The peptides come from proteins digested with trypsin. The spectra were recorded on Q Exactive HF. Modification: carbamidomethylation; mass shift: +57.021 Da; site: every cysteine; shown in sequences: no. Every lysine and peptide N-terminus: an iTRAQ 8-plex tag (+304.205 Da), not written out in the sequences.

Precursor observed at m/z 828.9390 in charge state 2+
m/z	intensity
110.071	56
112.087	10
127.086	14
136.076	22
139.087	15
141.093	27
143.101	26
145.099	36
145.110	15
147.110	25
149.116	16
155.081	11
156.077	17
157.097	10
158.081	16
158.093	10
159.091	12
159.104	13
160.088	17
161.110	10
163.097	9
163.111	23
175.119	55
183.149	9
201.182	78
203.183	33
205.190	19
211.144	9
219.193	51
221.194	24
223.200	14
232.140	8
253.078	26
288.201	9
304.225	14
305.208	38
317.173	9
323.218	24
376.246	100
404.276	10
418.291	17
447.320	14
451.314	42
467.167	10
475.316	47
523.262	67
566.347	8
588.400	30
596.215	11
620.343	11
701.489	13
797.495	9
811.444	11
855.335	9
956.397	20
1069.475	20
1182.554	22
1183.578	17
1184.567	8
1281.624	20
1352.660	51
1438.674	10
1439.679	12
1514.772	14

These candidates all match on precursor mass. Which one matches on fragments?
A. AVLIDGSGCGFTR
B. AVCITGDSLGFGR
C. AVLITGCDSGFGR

Candidate C. b and y ions matched: 9 for A, 6 for B and 12 for C.

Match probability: 0.99
Matched peaks: 112.087 is Imm-R-17, 158.093 is y1-17, 175.119 is y1, 232.140 is y2, 376.246 is b1, 447.320 is a2, 475.316 is b2, 523.262 is y5, 588.400 is b3, 701.489 is b4, 855.335 is y8, 956.397 is y9, 1069.475 is y10, 1182.554 is y11, 1281.624 is y12